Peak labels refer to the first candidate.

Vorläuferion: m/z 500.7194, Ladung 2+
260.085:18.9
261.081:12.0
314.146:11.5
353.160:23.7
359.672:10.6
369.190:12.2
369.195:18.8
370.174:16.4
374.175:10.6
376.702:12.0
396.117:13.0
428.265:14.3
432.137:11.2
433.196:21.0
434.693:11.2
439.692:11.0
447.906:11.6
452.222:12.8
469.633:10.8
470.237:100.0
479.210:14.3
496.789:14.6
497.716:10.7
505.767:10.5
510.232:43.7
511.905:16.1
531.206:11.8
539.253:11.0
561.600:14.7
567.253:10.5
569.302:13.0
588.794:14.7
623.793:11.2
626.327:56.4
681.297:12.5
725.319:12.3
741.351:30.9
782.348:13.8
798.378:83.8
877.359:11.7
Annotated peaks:
470.237 y4
798.378 y8
626.327 y6
741.351 y7
353.160 internal-THN
260.085 b3
569.302 y5
452.222 y4-H2O
369.190 y3
531.206 b6
432.137 b5
434.693 y9-NH3++
Proposed sequence: DSGDGVTHNV
Match probability: 0.99
Chemical formula: C39H61N13O18
Precursor mass error: -1.5 ppm
Intensity explained: 49%
Precursor neutral mass: 999.424 Da
Stretches of unproven order: D1-S2, H8-V10

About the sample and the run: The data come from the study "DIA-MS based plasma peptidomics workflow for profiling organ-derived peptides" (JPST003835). Origin (species): Mus musculus. Sample details: material: muscle; extract: endogenous peptide extract. A protease was not used on the sample before the peptides were measured. Note that the instrument was timsTOF HT.